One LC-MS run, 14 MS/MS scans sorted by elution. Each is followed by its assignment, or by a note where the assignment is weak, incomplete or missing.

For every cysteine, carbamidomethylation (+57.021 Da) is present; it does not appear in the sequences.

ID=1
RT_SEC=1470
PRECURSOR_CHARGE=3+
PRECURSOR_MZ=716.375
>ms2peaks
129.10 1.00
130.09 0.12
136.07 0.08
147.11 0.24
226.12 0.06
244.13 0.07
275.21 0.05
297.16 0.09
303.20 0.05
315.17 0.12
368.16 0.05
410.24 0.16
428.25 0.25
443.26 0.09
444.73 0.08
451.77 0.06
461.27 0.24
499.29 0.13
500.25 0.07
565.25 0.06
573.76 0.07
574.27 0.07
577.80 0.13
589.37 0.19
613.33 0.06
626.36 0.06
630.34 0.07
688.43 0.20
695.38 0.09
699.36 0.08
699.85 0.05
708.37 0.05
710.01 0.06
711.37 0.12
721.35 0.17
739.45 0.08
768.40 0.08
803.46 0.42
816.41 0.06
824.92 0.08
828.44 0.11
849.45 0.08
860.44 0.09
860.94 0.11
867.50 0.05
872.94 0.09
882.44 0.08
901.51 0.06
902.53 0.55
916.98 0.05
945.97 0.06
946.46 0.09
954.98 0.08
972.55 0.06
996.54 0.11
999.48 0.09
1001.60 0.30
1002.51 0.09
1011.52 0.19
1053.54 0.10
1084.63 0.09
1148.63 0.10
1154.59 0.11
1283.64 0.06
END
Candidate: ADKLANGSNQM(+15.99)VVDVKGTGVK
Posterior probability: 99%
Intensity explained: 68%
Annotated peaks:
147.11,y1 +K
303.20,y3 +GV
461.27,y5 +GT
589.37,y6 +K
688.43,y7 +V
803.46,y8 +D
902.53,y9 +V
451.77,y9 2+
1001.60,y10 +V
1148.63,y11 +M(+15.99)
824.92,y16 2+
860.44,y17 2+ +A
916.98,y18 2+ +L
315.17,b3 +ADK
428.25,b4 +L
499.29,b5 +A
613.33,b6 +N
999.48,b10
500.25,b10 2+
573.76,b11 2+ +M(+15.99)
129.10,y1-H2O
130.09,y1-NH3
443.26,y5-H2O
1084.63,y11-CH4SO
630.34,y12-NH3 2+
816.41,y16-NH3 2+
828.44,y17-CH4SO 2+
297.16,b3-H2O
410.24,b4-H2O
565.25,b11-NH3 2+
244.13,int DK
574.27,b11 2+ 13C
860.94,y17 2+ 13C

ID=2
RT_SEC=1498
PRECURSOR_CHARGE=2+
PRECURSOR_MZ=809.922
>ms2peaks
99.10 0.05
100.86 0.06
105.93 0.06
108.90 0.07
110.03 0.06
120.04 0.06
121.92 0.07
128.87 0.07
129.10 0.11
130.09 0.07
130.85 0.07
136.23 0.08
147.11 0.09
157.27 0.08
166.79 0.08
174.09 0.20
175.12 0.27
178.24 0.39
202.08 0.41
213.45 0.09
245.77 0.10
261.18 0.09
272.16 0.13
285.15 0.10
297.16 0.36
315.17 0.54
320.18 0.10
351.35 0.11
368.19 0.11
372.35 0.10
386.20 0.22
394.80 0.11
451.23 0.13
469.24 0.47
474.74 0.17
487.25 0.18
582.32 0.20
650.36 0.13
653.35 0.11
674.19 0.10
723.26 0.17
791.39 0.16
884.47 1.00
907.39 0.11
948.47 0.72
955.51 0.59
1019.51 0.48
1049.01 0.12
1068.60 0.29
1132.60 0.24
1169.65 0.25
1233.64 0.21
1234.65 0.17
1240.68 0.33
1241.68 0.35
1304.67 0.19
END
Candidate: NSIATIAPHYTM(+15.99)KR
Posterior probability: 99%
Intensity explained: 71%
Annotated peaks:
175.12,y1 +R
948.47,y7
474.74,y7 2+
1019.51,y8 +A
1132.60,y9 +I
1233.64,y10 +T
1304.67,y11 +A
202.08,b2 +NS
315.17,b3 +I
386.20,b4 +A
487.25,b5 +T
650.36,y5-CH4SO
884.47,y7-CH4SO
955.51,y8-CH4SO
1068.60,y9-CH4SO
1169.65,y10-CH4SO
1240.68,y11-CH4SO
297.16,b3-H2O
368.19,b4-H2O
469.24,b5-H2O
582.32,b6-H2O
174.09,a2
272.16,int SIA
1241.68,y11-CH4SO 13C

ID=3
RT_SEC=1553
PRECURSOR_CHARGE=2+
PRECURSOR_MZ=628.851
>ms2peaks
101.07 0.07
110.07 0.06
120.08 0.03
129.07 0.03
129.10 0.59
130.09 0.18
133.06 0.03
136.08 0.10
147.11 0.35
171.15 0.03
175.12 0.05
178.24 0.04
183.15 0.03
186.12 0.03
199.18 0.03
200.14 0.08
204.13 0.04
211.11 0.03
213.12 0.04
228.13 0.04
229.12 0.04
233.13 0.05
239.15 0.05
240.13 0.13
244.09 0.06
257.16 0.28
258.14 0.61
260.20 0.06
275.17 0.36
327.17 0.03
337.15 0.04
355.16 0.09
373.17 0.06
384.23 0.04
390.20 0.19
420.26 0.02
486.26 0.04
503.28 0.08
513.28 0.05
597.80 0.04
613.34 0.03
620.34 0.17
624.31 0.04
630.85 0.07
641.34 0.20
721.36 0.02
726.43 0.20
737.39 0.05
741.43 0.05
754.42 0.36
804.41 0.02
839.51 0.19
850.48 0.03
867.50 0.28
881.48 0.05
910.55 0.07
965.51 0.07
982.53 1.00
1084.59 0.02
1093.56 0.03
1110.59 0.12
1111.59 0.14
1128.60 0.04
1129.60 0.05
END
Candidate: NLREQIIDQK
Posterior probability: 99%
Intensity explained: 81%
Annotated peaks:
147.11,y1 +K
275.17,y2 +Q
390.20,y3 +D
503.28,y4 +I
228.13,b2 +NL
384.23,b3 +R
513.28,b4 +E
641.34,b5 +Q
754.42,b6 +I
867.50,b7 +I
982.53,b8 +D
1110.59,b9 +Q
129.10,y1-H2O
130.09,y1-NH3
257.16,y2-H2O
258.14,y2-NH3
373.17,y3-NH3
486.26,y4-NH3
211.11,b2-NH3
624.31,b5-NH3
737.39,b6-NH3
850.48,b7-NH3
965.51,b8-NH3
1093.56,b9-NH3
200.14,a2
613.34,a5
726.43,a6
839.51,a7
620.34,precursor-NH3 2+
229.12,int ID
244.09,int DQ
101.07,Imm-Q
1111.59,b9 13C

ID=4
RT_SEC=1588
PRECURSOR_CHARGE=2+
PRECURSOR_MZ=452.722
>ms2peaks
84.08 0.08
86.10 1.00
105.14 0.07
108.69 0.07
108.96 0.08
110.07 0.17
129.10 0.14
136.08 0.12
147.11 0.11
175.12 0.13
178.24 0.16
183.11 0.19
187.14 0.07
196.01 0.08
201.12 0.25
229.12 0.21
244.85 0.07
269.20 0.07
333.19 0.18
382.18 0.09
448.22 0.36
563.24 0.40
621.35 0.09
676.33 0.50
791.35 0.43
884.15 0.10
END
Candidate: LDIDDASR
Posterior probability: 99%
Intensity explained: 66%
Annotated peaks:
175.12,y1 +R
333.19,y3 +AS
448.22,y4 +D
563.24,y5 +D
676.33,y6 +I
791.35,y7 +D
229.12,b2 +LD
201.12,a2
86.10,Imm-L/I

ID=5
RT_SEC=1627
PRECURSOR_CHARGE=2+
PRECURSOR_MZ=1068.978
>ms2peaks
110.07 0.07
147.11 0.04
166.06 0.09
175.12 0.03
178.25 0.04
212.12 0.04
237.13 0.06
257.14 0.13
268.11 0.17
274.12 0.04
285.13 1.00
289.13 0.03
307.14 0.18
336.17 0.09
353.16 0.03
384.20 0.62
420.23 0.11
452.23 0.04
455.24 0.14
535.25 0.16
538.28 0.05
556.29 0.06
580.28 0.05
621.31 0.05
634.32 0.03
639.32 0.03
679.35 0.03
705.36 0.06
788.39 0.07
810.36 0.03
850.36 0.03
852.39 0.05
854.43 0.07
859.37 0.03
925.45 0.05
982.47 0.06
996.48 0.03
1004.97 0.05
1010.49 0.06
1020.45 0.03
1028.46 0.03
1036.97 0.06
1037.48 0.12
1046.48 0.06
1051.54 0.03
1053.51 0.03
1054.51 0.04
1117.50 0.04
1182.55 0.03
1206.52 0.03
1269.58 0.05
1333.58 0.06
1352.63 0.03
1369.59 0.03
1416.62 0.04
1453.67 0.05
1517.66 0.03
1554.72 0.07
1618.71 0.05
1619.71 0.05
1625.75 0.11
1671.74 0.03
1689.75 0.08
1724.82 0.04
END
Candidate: FHVATTM(+15.99)SEAGHM(+15.99)AVDLCK
Posterior probability: 99%
Intensity explained: 74%
Annotated peaks:
147.11,y1 +K
307.14,y2 +C
420.23,y3 +L
535.25,y4 +D
634.32,y5 +V
705.36,y6 +A
852.39,y7 +M(+15.99)
1046.48,y9 +GH
1117.50,y10 +A
1333.58,y12 +SE
285.13,b2 +FH
384.20,b3 +V
455.24,b4 +A
556.29,b5 +T
1020.45,b9
859.37,b16 2+
289.13,y2-H2O
788.39,y7-CH4SO
925.45,y8-CH4SO
982.47,y9-CH4SO
1028.46,y9-H2O
1053.51,y10-CH4SO
1182.55,y11-CH4SO
1269.58,y12-CH4SO
1416.62,y13-CH4SO
1618.71,y15-CH4SO
1689.75,y16-CH4SO
538.28,b5-H2O
639.32,b6-H2O
850.36,b16-H2O 2+
257.14,a2
1036.97,precursor-CH4SO 2+
237.13,int HV
274.12,int LC
110.07,Imm-H
1037.48,precursor-CH4SO 2+ 13C
1054.51,y10-CH4SO 13C
1619.71,y15-CH4SO 13C

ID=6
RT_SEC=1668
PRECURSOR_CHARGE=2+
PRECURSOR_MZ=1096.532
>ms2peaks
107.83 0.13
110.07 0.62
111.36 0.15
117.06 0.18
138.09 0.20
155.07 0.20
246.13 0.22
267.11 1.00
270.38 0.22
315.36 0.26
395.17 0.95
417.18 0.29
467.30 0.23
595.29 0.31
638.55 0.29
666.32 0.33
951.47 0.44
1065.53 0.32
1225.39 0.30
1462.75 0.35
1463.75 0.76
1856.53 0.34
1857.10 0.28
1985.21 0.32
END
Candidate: HEGAVTAPGTNLHFSEHLM(+15.99)K
Posterior probability: 60%
Annotated peaks:
267.11,b2 +HE
395.17,b4 +GA
595.29,b6 +VT
666.32,b7 +A
1462.75,y13-CH4SO
110.07,Imm-H

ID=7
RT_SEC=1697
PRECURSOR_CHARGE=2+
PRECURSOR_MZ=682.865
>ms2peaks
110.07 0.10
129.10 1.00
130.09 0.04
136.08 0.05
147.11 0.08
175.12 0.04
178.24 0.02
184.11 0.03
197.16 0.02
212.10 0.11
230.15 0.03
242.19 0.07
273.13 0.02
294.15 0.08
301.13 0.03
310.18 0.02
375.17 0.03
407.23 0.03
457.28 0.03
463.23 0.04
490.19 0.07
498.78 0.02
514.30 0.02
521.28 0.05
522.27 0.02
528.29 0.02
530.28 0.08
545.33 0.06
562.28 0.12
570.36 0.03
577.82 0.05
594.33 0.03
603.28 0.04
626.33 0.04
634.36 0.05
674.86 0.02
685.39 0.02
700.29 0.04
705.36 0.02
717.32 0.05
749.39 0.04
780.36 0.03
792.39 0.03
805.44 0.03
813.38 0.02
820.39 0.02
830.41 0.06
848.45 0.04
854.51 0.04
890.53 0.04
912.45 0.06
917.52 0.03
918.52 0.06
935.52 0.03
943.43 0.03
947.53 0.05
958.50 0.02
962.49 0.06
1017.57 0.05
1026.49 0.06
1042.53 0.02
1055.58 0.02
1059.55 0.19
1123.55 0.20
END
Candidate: IKPNYDLNIM(+15.99)K
Posterior probability: 99%
Intensity explained: 68%
Annotated peaks:
147.11,y1 +K
294.15,y2 +M(+15.99)
407.23,y3 +I
521.28,y4 +N
634.36,y5 +L
749.39,y6 +D
912.45,y7 +Y
1026.49,y8 +N
1123.55,y9 +P
562.28,y9 2+
626.33,y10 2+ +K
242.19,b2 +IK
958.50,b8
129.10,y1-H2O
130.09,y1-NH3
230.15,y2-CH4SO
457.28,y4-CH4SO
570.36,y5-CH4SO
685.39,y6-CH4SO
848.45,y7-CH4SO
962.49,y8-CH4SO
1059.55,y9-CH4SO
530.28,y9-CH4SO 2+
594.33,y10-CH4SO 2+
375.17,int PNY
490.19,int PNYD
603.28,int PNYDL
717.32,int PNYDLN
136.08,Imm-Y

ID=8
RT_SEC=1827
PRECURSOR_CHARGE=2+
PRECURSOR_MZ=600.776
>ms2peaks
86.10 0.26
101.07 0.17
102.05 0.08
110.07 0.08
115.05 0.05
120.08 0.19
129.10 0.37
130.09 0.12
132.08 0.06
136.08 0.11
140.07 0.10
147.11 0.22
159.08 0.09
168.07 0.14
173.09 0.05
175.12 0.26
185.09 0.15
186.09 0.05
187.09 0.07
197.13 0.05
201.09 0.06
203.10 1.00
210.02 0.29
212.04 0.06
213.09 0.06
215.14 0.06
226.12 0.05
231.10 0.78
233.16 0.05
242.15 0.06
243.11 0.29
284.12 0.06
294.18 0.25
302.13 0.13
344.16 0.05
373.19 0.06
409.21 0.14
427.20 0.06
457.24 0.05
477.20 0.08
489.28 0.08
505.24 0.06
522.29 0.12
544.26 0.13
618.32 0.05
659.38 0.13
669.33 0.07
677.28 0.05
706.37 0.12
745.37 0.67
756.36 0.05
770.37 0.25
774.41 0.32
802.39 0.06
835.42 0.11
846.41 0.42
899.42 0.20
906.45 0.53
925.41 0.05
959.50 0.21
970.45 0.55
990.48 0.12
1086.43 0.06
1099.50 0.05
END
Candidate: TEAETM(+15.99)LDFK
Posterior probability: 99%
Intensity explained: 54%
Annotated peaks:
147.11,y1 +K
294.18,y2 +F
409.21,y3 +D
522.29,y4 +L
669.33,y5 +M(+15.99)
770.37,y6 +T
899.42,y7 +E
970.45,y8 +A
1099.50,y9 +E
231.10,b2 +TE
302.13,b3 +A
129.10,y1-H2O
130.09,y1-NH3
706.37,y6-CH4SO
835.42,y7-CH4SO
906.45,y8-CH4SO
213.09,b2-H2O
284.12,b3-H2O
203.10,a2
173.09,int EA-CO
201.09,int EA
477.20,int TM(+15.99)LD
86.10,Imm-L/I
102.05,Imm-E
120.08,Imm-F
Further peaks fit a co-eluting peptide: GGQITPNMIDR (2+, m/z 601.30): b2 115.05, y1 175.12, b3 243.11, b5 457.24, y6 745.37, y7 846.41, y8 959.50

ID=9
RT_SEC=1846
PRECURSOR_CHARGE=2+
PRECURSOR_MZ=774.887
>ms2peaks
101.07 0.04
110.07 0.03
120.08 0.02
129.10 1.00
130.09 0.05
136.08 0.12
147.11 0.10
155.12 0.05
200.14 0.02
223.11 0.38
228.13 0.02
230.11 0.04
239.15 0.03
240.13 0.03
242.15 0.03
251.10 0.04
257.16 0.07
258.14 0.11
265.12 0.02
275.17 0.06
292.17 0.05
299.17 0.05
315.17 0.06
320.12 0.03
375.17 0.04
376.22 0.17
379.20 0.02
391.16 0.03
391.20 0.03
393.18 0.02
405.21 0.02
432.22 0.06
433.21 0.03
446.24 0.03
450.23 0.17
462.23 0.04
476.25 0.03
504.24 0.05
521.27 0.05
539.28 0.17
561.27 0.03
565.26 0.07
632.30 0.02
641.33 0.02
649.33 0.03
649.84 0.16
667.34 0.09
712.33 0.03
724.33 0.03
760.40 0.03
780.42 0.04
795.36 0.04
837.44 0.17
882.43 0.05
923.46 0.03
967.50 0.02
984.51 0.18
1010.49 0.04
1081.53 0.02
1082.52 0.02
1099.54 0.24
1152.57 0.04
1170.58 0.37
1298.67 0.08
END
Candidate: SYKADFGLQYTQK
Posterior probability: 99%
Intensity explained: 91%
Annotated peaks:
147.11,y1 +K
275.17,y2 +Q
376.22,y3 +T
539.28,y4 +Y
667.34,y5 +Q
780.42,y6 +L
837.44,y7 +G
984.51,y8 +F
1099.54,y9 +D
1170.58,y10 +A
1298.67,y11 +K
649.84,y11 2+
251.10,b2 +SY
379.20,b3 +K
450.23,b4 +A
565.26,b5 +D
712.33,b6 +F
882.43,b8 +GL
1010.49,b9 +Q
129.10,y1-H2O
130.09,y1-NH3
257.16,y2-H2O
258.14,y2-NH3
521.27,y4-H2O
649.33,y5-H2O
1081.53,y9-H2O
1082.52,y9-NH3
1152.57,y10-H2O
641.33,y11-NH3 2+
432.22,b4-H2O
433.21,b4-NH3
223.11,a2
200.14,int KA
230.11,int TQ
242.15,int LQ
265.12,int YT
292.17,int YK
299.17,int GLQ
315.17,int KAD
320.12,int DFG
375.17,int QYT-H2O
391.16,int ADFG
393.18,int QYT
405.21,int LQY
446.24,int FGLQ
462.23,int KADF
101.07,Imm-Q
120.08,Imm-F
136.08,Imm-Y

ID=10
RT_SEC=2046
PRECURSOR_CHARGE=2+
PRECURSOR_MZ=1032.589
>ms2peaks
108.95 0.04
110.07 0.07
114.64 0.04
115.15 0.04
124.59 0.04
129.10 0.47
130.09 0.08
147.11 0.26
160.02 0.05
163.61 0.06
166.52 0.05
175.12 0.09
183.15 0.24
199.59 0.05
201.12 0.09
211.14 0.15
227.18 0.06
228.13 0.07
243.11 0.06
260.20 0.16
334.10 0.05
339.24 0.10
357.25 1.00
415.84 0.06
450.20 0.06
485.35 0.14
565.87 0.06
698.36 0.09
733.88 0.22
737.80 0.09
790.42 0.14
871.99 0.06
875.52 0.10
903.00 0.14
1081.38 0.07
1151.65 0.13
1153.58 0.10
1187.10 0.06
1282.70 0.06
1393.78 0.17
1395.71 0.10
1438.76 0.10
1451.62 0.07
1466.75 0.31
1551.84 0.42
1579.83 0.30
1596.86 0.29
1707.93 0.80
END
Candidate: AKDIEPVRDELEAIKPLK
Posterior probability: 90%
Intensity explained: 73%
Annotated peaks:
147.11,y1 +K
260.20,y2 +L
357.25,y3 +P
485.35,y4 +K
875.52,y15 2+
1153.58,b10
1395.71,b12 +LE
698.36,b12 2+
1466.75,b13 +A
733.88,b13 2+
1579.83,b14 +I
790.42,b14 2+
1707.93,b15 +K
903.00,b16 2+ +P
129.10,y1-H2O
130.09,y1-NH3
339.24,y3-H2O
1438.76,a13
1551.84,a14
183.15,int PL-CO
211.14,int PL

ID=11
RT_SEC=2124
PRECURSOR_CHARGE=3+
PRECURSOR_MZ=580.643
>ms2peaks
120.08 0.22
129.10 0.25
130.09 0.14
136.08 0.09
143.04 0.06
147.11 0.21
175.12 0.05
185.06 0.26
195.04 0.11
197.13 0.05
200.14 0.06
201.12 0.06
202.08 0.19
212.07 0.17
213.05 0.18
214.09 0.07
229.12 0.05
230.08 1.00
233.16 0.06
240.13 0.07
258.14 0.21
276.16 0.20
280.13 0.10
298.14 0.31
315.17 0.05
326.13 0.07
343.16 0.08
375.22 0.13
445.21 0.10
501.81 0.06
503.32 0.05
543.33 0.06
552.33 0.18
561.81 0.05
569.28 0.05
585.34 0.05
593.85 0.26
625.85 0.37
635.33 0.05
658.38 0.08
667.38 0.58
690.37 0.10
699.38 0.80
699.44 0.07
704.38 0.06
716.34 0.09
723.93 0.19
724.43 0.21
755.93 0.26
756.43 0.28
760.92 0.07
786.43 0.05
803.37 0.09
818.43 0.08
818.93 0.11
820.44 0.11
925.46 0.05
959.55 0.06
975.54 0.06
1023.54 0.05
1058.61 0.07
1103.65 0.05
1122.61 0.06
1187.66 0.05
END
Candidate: DNIFM(+15.99)TFRPVKVEK
Posterior probability: 99%
Intensity explained: 72%
Annotated peaks:
147.11,y1 +K
276.16,y2 +E
375.22,y3 +V
503.32,y4 +K
699.44,y6 +PV
501.81,y8 2+ +FR
1103.65,y9 +T
552.33,y9 2+
625.85,y10 2+ +M(+15.99)
699.38,y11 2+ +F
755.93,y12 2+ +I
230.08,b2 +DN
343.16,b3 +I
129.10,y1-H2O
130.09,y1-NH3
258.14,y2-H2O
543.33,y9-H2O 2+
593.85,y10-CH4SO 2+
667.38,y11-CH4SO 2+
690.37,y11-H2O 2+
723.93,y12-CH4SO 2+
212.07,b2-H2O
213.05,b2-NH3
326.13,b3-NH3
202.08,a2
315.17,a3
197.13,int PV
201.12,int VE-CO
229.12,int VE
120.08,Imm-F
724.43,y12-CH4SO 2+ 13C
756.43,y12 2+ 13C

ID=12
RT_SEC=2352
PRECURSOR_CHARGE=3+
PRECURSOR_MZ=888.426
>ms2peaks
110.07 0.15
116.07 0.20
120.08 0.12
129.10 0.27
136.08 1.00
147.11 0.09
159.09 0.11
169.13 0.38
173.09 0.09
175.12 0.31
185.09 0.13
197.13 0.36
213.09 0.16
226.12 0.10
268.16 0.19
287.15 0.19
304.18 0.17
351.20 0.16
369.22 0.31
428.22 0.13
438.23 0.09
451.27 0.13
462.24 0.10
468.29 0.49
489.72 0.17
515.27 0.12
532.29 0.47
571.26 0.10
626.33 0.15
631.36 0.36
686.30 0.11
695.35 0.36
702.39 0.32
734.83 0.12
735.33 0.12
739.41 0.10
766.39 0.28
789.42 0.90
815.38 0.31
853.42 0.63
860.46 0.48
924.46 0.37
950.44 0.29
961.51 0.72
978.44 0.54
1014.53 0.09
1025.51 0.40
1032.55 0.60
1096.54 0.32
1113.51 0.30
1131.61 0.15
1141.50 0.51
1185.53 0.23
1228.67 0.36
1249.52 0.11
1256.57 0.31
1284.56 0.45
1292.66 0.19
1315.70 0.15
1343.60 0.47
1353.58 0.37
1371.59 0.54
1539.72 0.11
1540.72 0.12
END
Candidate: FRPNEGNYYESPIATASAYPLM(+15.99)R
Posterior probability: 99%
Intensity explained: 59%
Annotated peaks:
175.12,y1 +R
532.29,y4 +PLM(+15.99)
695.35,y5 +Y
766.39,y6 +A
853.42,y7 +S
924.46,y8 +A
1025.51,y9 +T
1096.54,y10 +A
304.18,b2 +FR
515.27,b4 +PN
815.38,b7 +EGN
978.44,b8 +Y
489.72,b8 2+
1141.50,b9 +Y
571.26,b9 2+
468.29,y4-CH4SO
631.36,y5-CH4SO
702.39,y6-CH4SO
789.42,y7-CH4SO
860.46,y8-CH4SO
961.51,y9-CH4SO
1032.55,y10-CH4SO
287.15,b2-NH3
950.44,a8
1113.51,a9
120.08,Imm-F
136.08,Imm-Y

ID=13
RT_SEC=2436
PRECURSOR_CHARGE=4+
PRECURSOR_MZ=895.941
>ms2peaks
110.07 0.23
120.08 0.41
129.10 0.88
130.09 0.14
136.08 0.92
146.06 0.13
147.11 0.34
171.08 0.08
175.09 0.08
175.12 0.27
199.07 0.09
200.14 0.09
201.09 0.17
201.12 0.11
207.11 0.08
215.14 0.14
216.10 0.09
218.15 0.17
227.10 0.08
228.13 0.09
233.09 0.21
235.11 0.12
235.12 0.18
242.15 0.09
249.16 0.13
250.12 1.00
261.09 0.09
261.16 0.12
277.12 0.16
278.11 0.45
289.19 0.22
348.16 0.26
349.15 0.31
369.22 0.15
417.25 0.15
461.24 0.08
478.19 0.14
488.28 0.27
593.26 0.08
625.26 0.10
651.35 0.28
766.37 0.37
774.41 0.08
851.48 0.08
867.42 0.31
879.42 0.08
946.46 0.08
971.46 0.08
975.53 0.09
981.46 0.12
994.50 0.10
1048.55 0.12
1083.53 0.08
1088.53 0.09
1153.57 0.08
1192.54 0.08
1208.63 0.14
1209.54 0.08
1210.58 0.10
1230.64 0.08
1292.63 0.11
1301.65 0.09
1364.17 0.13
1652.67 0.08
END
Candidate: NYAEFIVSGKFFGKPHYLTATGGNNTDYAQAAK
Posterior probability: 90%
Intensity explained: 73%
Annotated peaks:
147.11,y1 +K
218.15,y2 +A
289.19,y3 +A
417.25,y4 +Q
488.28,y5 +A
651.35,y6 +Y
766.37,y7 +D
867.42,y8 +T
1209.54,y12
278.11,b2 +NY
349.15,b3 +A
478.19,b4 +E
625.26,b5 +F
981.46,b9
129.10,y1-H2O
130.09,y1-NH3
200.14,y2-H2O
201.12,y2-NH3
1364.17,y26-NH3 2+
261.09,b2-NH3
250.12,a2
201.09,int AE
207.11,int YA-CO
215.14,int LT
216.10,int NT
235.11,int YA
235.12,int PH
261.16,int FI
277.12,int EF
348.16,int AEF
461.24,int AEFI
110.07,Imm-H
120.08,Imm-F
136.08,Imm-Y

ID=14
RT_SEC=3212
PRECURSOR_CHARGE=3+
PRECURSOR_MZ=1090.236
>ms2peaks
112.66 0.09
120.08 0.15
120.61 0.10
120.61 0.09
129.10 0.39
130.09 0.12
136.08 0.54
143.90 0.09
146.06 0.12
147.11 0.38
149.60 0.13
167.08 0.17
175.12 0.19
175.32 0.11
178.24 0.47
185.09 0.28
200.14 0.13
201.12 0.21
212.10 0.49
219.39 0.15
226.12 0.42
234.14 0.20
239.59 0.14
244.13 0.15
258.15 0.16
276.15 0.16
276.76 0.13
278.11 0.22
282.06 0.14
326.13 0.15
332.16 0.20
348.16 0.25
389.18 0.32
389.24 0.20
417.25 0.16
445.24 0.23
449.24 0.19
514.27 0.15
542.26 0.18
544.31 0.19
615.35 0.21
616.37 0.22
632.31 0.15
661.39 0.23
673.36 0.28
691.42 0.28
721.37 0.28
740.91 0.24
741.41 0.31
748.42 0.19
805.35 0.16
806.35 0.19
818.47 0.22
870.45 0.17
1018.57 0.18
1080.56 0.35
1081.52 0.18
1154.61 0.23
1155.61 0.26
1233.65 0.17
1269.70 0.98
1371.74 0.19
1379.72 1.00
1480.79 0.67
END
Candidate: DLPSFLVAKPGVNSGFM(+15.99)IPQYTAASIVSQSK
Posterior probability: 90%
Intensity explained: 41%
Annotated peaks:
147.11,y1 +K
234.14,y2 +S
449.24,y4 +SQ
661.39,y6 +IV
748.42,y7 +S
1154.61,y11
1379.72,y13 +PQ
673.36,b6
129.10,y1-H2O
130.09,y1-NH3
542.26,b5-H2O
201.12,a2
226.12,int TAA-H2O
244.13,int TAA
332.16,int PSF
389.18,int PQY
445.24,int LPSF
544.31,int PSFLV
615.35,int PSFLVA
632.31,int PQYTAA
120.08,Imm-F
136.08,Imm-Y
1155.61,y11 13C

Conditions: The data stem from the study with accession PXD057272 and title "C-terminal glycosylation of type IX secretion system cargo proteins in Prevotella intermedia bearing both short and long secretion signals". The material is from Prevotella intermedia ATCC 25611 = DSM 20706. Anaerobic culture 24 h; membrane, vesicle and culture fluid fractions; partial TFMS deglycosylation; SDS-PAGE into 12 gel segments, in-gel trypsin digestion; nanoLC-MS/MS on Orbitrap Fusion Lumos with FAIMS (-25/-45 V), HCD and targeted CID. Sample details: strain: ATCC 25611; medium: brain-heart infusion and tryptic soy broth with hemin, vitamin K and cysteine; time: 24 h growth. Proteins were cut into peptides with trypsin. Recorded on Orbitrap Fusion Lumos.